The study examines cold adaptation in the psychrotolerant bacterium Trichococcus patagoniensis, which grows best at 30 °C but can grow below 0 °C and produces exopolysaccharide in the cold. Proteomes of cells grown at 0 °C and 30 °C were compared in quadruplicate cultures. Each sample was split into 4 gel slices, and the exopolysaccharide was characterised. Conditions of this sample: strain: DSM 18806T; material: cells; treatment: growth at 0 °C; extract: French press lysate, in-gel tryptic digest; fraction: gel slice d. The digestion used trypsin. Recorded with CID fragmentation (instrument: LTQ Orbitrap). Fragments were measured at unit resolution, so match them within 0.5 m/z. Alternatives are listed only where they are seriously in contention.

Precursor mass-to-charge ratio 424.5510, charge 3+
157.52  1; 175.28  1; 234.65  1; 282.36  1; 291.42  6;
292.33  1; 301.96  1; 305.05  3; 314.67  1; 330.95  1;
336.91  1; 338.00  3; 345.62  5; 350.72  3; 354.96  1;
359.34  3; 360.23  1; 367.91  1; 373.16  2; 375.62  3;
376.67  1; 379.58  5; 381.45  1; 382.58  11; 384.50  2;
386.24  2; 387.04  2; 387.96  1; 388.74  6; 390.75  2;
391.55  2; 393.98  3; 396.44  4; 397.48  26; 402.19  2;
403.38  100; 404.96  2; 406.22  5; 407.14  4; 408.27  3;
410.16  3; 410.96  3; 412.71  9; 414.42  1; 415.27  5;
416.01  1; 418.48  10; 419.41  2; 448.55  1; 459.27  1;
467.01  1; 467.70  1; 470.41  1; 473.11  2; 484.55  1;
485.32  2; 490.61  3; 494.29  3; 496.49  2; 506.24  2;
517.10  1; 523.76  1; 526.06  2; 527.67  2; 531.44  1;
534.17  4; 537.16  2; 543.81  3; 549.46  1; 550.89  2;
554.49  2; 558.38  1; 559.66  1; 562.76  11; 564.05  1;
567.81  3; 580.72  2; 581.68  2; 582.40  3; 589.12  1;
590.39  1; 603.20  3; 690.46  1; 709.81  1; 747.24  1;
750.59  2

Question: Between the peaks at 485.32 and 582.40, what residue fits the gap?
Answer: The residue mass of proline (P) is 97.05, which matches the gap of 97.08.

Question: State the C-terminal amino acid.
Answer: Arginine, R.

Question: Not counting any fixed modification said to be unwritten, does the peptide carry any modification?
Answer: Yes, it is modified: oxidation on M1.

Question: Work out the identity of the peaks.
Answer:
485.32  y3+ +FYR
582.40  y4+ +P
562.76  y9++
345.62  b6++
402.19  b4-H2O+

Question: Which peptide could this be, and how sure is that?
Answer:
1. M(+15.99)GSKRNPFYR (confidence 0.95)

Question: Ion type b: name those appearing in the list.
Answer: b6.